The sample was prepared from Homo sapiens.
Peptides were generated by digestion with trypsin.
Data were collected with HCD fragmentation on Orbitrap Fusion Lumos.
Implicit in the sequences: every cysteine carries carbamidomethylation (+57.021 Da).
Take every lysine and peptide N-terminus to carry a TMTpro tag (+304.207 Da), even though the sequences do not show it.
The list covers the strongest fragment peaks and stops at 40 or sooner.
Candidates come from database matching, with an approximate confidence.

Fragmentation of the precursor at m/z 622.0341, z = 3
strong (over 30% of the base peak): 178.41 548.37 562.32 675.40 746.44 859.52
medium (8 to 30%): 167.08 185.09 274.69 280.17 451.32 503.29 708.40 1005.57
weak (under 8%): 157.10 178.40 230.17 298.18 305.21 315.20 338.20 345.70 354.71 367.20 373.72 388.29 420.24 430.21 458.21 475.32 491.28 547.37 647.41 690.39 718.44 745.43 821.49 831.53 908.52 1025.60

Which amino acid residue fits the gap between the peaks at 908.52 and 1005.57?
Observed 97.05, residue mass 97.05, matched to proline (P).

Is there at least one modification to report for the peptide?
Nope.

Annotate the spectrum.
157.10 [PS-CO internal], 167.08 [PS-H2O internal], 185.09 [PS internal], 274.69 [y2(2+)], 280.17 [LPS-H2O internal], 298.18 [LPS internal], 305.21 [tag ion], 354.71 [y3(2+)], 420.24 [b1], 451.32 [y1], 458.21 [PSLC internal], 491.28 [b2], 503.29 [y6(2+)], 548.37 [y2], 562.32 [b3], 647.41 [a4], 675.40 [b4], 690.39 [y3-H2O], 708.40 [y3], 718.44 [a5], 746.44 [b5], 821.49 [y4], 831.53 [a6], 859.52 [b6], 908.52 [y5], 1005.57 [y6], 1025.60 [b8-H2O]

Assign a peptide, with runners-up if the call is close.
DAALALPSLCPK - 99%

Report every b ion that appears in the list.
b1, b2, b3, b4, b5 and b6.

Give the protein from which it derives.
Transcription regulator protein BACH1 (BACH1, O14867), residues 215 to 226.

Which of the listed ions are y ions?
y1, y2, y3, y4, y5 and y6.

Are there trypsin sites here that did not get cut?
None.